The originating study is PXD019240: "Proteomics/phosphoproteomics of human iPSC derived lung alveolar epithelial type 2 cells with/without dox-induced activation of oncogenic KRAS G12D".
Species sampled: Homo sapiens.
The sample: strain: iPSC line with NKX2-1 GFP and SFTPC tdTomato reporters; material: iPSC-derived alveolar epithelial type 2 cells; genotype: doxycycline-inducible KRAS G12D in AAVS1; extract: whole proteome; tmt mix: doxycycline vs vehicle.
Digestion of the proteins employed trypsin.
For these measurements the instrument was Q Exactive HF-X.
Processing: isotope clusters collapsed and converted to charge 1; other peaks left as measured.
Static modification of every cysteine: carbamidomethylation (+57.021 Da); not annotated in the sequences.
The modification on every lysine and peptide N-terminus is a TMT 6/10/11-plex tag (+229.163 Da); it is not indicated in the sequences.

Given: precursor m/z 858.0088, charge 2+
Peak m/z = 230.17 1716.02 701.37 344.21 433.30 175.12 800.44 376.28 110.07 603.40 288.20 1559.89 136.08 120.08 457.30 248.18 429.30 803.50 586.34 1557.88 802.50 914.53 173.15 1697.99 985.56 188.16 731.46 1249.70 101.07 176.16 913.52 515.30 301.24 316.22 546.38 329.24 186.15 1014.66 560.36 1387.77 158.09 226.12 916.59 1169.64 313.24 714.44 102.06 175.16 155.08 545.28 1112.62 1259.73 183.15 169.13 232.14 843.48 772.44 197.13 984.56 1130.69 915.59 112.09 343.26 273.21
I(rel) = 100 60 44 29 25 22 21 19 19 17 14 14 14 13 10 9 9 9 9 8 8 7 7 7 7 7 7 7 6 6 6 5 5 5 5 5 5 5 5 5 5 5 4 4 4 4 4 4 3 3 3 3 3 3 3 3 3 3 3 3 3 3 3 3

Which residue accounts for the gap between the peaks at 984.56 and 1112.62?
They sit 128.06 apart, and that matches glutamine (Q) (residue mass 128.06).

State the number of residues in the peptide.
The peptide is 12 residues long.

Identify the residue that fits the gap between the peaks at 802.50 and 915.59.
The match is leucine or isoleucine (L/I): gap 113.09, residue mass 113.08.

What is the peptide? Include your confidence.
NIEDVIAQGIGK
How sure: 0.99
Lower-ranked matches: none found

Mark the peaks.
imm. Q = 101.07; imm. E = 102.06; intact tag = 230.17; a1 = 316.22; b1 = 344.21; y1 = 376.28; a2 = 429.30; y2 = 433.30; b2 = 457.30; y3 = 546.38; b3 = 586.34; y4 = 603.40; b4 = 701.37; y5-17 = 714.44; y5 = 731.46; a5 = 772.44; b5 = 800.44; y6 = 802.50; b6 = 913.52; y7 = 915.59; b7 = 984.56; y8 = 1014.66; b8 = 1112.62; b9 = 1169.64

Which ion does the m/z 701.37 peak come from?
The peak at m/z 701.37 is assigned to b4, which represents the first 4 residues (NIED), charge 1+.

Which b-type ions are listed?
b1, b2, b3, b4, b5, b6, b7, b8 and b9.

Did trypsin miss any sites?
None present.